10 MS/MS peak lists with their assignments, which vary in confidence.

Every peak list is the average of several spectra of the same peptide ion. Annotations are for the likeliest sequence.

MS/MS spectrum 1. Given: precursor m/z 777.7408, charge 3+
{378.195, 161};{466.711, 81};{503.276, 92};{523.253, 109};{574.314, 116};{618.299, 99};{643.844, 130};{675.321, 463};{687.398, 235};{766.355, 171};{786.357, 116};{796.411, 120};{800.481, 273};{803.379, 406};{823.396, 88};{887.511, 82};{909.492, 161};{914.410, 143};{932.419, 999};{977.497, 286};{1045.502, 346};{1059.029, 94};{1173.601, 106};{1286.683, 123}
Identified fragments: y5 503.276; y6 +D 618.299; y7 +G 675.321; y8 +Q 803.379; y9 +E 932.419; y9++ 466.711; y10 +I 1045.502; y10++ 523.253; y15++ 766.355; y19++ 977.497; y20++ +Y 1059.029; b3 +TLY 378.195; b5 +PV 574.314; b6 +L 687.398; b7 +L 800.481; b8 +S 887.511; b11 +N[+0.9840]GN 1173.601; b12 +L 1286.683; y8-NH3 786.357; y9-H2O 914.410
Match: TLYPVLLSN[+0.9840]GNLIEQGDLEGGK
How sure: 0.85
Next best: TLYPVLLSNGN[+0.9840]LIEQGDLEGGK [0.15]
Calculated monoisotopic mass: 2330.2006 Da

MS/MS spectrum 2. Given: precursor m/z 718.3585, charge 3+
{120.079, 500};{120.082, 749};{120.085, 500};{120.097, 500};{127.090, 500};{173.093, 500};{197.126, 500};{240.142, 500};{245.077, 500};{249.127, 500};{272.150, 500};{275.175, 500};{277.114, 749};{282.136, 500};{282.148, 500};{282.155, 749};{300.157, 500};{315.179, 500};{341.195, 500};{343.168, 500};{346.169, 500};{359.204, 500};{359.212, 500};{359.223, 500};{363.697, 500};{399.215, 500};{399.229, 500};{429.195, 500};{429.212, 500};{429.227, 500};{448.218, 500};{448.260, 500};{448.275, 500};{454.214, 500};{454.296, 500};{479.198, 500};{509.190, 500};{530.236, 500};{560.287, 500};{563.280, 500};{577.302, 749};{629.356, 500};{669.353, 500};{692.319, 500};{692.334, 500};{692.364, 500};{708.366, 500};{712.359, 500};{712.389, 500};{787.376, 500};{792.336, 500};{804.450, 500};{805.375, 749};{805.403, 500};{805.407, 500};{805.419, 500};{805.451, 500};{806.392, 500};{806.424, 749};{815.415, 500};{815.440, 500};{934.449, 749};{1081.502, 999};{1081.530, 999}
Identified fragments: y4 448.260; y5 +E 577.302; y6 +D 692.319; y7 +L 805.403; y8 +E 934.449; y9 +F 1081.502; b2 +TA 173.093; b3 +V 272.150; b4 +S 359.204; b9 815.415; y7-H2O 787.376; b4-H2O 341.195; p-H2O+++ 712.359; imm. F 120.082
Match: TAVSGLQSAVSAFELDEATEK
How sure: 0.90
Calculated monoisotopic mass: 2152.0536 Da

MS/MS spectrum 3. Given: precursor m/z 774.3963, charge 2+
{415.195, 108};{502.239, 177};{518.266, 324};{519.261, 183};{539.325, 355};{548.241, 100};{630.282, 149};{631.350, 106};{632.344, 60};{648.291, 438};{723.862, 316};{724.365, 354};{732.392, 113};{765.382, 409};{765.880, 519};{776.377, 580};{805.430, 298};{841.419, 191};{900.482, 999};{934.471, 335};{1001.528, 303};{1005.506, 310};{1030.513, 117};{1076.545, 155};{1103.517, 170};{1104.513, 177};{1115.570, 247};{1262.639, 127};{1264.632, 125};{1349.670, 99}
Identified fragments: y4 518.266; y5 +I 631.350; y6 +T 732.392; y8 +PA 900.482; y9 +T 1001.528; y10 +N 1115.570; y11 +F 1262.639; y12 +S 1349.670; y13++ +P 723.862; b6 648.291; b10 1030.513; b4-H2O 415.195; b6-H2O 630.282; p-H2O++ 765.382; p-NH3++ 765.880; y4 isotope 519.261; y5 isotope 632.344; y13++ isotope 724.365
Match: TPSFNTPATIWNAK
How sure: 0.99
Calculated monoisotopic mass: 1546.7780 Da

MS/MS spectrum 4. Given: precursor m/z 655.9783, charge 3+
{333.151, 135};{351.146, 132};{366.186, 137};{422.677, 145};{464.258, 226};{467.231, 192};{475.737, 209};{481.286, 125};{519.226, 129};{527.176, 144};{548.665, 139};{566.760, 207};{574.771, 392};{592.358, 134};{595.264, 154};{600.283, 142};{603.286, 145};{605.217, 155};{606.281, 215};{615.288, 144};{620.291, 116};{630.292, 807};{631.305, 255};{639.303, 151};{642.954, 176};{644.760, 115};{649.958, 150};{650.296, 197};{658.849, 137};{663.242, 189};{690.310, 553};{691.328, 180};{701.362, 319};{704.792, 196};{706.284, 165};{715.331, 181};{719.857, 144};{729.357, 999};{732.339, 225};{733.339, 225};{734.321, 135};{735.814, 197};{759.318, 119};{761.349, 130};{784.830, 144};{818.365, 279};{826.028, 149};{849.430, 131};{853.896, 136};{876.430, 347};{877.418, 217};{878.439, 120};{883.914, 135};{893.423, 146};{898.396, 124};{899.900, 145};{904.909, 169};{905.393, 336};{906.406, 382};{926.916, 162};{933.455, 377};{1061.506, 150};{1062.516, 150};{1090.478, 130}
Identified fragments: y6 690.310; y7 +A 761.349; y8 +G 818.365; y9 +S 905.393; y11 +GQ 1090.478; b5 630.292; b6 +V 729.357; b7 +F 876.430; b8 +G 933.455; b8++ 467.231; b9 +Q 1061.506; b10++ +S 574.771; b11++ +G 603.286; y14-H2O++ 733.339; a6 701.362; p-H2O+++ 649.958; p-NH3+++ 650.296; int(FGQ) 333.151; b5 isotope 631.305; b7 isotope 877.418; y9 isotope 906.406; b9 isotope 1062.516
Match: RPDNFVFGQSGAGN[+0.9840]NWAK
How sure: 0.45
Next best: RPDNFVFGQSGAGNN[+0.9840]WAK [0.45]

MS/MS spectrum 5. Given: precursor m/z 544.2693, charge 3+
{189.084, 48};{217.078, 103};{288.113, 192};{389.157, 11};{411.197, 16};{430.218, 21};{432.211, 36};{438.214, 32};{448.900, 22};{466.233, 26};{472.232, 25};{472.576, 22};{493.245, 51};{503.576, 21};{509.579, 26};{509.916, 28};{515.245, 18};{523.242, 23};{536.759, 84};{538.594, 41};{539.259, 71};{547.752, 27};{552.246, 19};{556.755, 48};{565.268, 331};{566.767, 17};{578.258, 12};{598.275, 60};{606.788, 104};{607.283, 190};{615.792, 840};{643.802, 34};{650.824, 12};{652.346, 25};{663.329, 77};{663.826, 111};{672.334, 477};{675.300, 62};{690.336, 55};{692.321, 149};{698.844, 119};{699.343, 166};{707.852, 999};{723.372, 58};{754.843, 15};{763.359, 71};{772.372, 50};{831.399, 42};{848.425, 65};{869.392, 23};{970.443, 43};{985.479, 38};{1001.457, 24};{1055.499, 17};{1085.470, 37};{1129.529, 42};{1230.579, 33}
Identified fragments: y4 432.211; y6 +PY 692.321; y7 +R 848.425; y8 +H 985.479; y8++ 493.245; y9++ +S 536.759; y10 +G 1129.529; y10++ 565.268; y11 +T 1230.579; y11++ 615.792; y12++ +L 672.334; y13++ +A 707.852; y13+++ 472.232; y14++ +E 772.372; y14+++ 515.245; b2 +SE 217.078; b3 +A 288.113; y6-NH3 675.300; y7-NH3 831.399; y10-NH3++ 556.755; y11-H2O++ 606.788; y11-NH3++ 607.283; y12-H2O++ 663.329; y12-NH3++ 663.826; y13-H2O++ 698.844; y13-NH3++ 699.343; y14-H2O++ 763.359; a2 189.084; int(GSHR) 438.214
Match: SEALTGSHRPYGNNK
How sure: 0.99
Calculated monoisotopic mass: 1629.7859 Da

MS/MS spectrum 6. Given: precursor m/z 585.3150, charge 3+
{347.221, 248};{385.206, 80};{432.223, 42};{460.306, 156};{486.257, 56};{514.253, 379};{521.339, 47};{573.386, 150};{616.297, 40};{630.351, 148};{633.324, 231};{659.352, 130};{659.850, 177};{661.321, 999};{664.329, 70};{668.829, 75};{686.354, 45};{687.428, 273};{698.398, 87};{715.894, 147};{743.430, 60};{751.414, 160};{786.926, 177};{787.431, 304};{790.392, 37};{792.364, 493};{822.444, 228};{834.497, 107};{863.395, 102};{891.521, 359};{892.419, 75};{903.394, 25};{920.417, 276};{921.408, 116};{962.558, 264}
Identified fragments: y3 +SLK 347.221; y4 +I 460.306; y5 +I 573.386; y6 +N 687.428; y7 +F 834.497; y8 +G 891.521; y9 +A 962.558; b3 +RLD 385.206; b4 +E 514.253; b5 +F 661.321; b6 +M 792.364; b7 +A 863.395; b8 +G 920.417; y14-H2O++ 790.392; b8-NH3 903.394; a4 486.257; a5 633.324; a8 892.419; int(GFNI) 432.223; b8 isotope 921.408
Match: RLDEFMAGFNIISLK
How sure: 0.99
Calculated monoisotopic mass: 1752.9233 Da

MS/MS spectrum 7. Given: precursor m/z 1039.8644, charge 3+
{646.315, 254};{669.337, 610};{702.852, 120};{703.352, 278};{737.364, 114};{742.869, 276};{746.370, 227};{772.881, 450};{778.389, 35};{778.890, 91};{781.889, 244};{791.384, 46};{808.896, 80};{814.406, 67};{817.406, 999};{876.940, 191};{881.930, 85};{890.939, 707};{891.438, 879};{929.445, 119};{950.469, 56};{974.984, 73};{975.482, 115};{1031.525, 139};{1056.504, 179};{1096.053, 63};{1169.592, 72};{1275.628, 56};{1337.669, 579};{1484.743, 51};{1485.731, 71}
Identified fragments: y9 1056.504; y10 +I 1169.592; y12 +PA 1337.669; y12++ 669.337; y13 +F 1484.743; y13++ 742.869; y14++ +A 778.389; b15++ 646.315; b16++ +I 702.852; b17++ +S 746.370; b18++ +A 781.889; b19++ +A 817.406; b20++ +F 890.939; b22++ +PA 974.984; b23++ +I 1031.525; b27++ 1275.628; b17-H2O++ 737.364; b18-H2O++ 772.881; b19-NH3++ 808.896; b20-H2O++ 881.930; b20++ isotope 891.438; b22++ isotope 975.482; y13 isotope 1485.731
Match: SLVDVGGGHGAAAQAISAAFPAIQC[+57.0215]TVLDLAH
How sure: 0.90
Calculated monoisotopic mass: 3116.5713 Da

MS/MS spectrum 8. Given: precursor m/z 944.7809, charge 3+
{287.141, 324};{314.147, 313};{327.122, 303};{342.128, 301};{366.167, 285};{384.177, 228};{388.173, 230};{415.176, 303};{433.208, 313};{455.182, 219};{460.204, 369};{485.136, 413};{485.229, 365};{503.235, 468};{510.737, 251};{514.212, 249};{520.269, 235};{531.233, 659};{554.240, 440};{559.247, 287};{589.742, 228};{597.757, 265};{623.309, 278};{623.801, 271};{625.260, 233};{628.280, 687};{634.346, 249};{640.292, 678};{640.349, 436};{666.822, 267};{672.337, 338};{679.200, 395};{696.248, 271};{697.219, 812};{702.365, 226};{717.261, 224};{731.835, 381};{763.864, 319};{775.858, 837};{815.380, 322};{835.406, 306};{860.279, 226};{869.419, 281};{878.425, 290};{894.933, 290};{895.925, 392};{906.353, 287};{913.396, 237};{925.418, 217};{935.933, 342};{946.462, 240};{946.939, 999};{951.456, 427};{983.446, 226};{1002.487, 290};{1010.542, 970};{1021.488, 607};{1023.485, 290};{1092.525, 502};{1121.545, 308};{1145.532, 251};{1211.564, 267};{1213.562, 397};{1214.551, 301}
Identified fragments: y6 640.292; y13 1211.564; b5 460.204; b6 +A 531.233; b7 +P 628.280; b10 +PPE 951.456; b12 +VA 1121.545; y3-NH3 327.122; y4-NH3 455.182
Match: TADTAAPPPEVAATGEAAPGAASSTPAQNPN
How sure: 0.60
Next best: other [0.40]

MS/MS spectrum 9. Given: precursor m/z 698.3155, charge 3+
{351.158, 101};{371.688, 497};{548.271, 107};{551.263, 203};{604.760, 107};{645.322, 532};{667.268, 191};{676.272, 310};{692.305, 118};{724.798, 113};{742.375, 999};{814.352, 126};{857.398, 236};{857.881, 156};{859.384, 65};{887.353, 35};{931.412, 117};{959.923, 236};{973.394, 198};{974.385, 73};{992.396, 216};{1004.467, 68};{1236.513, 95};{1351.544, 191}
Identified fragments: y5 548.271; y6 +P 645.322; y7 +P 742.375; y7++ 371.688; y8 +D 857.398; y9 +F 1004.467; y10++ +P 551.263; y16++ 857.881; b10 992.396; b12 +PF 1236.513; b13 +D 1351.544; b13++ 676.272; b14++ +P 724.798; b9-H2O 887.353; b10-H2O 974.385; b13-H2O++ 667.268; p-H2O+++ 692.305
Match: SSGFSSQHSSPFDPPSQTGR
How sure: 0.99
Calculated monoisotopic mass: 2091.9246 Da

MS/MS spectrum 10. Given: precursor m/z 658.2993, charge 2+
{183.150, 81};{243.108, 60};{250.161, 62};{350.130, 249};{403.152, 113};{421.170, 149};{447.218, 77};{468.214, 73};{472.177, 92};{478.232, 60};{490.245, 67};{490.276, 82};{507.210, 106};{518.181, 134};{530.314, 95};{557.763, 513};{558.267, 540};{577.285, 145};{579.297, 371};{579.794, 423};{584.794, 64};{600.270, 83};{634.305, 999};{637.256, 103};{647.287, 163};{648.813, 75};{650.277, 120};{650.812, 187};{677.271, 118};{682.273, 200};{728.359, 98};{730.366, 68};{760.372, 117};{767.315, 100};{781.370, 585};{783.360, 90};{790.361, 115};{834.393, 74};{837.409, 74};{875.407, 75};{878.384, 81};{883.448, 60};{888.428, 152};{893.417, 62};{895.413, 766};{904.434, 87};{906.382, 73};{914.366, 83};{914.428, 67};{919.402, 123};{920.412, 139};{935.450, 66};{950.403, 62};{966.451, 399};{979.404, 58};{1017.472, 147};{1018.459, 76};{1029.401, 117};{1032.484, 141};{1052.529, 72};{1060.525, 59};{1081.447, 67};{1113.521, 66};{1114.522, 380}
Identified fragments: y5 577.285; y6 +G 634.305; y7 +F 781.370; y8 +N 895.413; y9 +A 966.451; y10 +F 1113.521; b3 +SDF 350.130; b4 +A 421.170; b6 +NF 682.273; y8-NH3 878.384; b4-H2O 403.152; b5-NH3 518.181
Match: SDFANFGSSEVR
How sure: 0.99
Calculated monoisotopic mass: 1314.5840 Da

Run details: Organism: Zea mays. These are CID spectra.